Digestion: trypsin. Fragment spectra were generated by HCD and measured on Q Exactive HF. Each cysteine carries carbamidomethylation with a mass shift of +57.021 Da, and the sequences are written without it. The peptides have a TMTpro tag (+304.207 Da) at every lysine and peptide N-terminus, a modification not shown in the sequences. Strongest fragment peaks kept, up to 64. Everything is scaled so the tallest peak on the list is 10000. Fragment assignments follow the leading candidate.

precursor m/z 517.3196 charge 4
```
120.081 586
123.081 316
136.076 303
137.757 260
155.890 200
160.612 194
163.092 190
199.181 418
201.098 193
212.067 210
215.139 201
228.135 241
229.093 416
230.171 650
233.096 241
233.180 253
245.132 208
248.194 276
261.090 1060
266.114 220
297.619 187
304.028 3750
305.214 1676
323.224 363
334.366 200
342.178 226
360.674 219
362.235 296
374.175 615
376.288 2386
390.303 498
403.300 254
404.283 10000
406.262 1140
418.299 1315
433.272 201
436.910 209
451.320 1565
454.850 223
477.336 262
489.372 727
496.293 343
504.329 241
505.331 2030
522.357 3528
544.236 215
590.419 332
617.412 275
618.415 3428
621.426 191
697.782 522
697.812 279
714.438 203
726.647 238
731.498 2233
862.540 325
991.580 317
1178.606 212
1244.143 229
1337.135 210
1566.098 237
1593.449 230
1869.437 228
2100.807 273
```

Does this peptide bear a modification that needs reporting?
Modifications to report: none.

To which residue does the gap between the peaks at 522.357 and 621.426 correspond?
The gap equals 99.069 and corresponds to valine (V), which has a residue mass of 99.068.

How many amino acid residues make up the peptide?
It has 13 residues.

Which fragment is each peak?
451.32 -> y1; 522.36 -> y2; 621.43 -> y3; 406.26 -> b1; 505.33 -> b2; 618.42 -> b3; 731.50 -> b4; 862.54 -> b5; 991.58 -> b6; 477.34 -> a2; 590.42 -> a3; 342.18 -> int INN; 374.18 -> int IME; 305.21 -> whole tag

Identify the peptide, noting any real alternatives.
- TVLIMELINNVAK 99%

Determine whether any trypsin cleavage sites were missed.
No missed sites.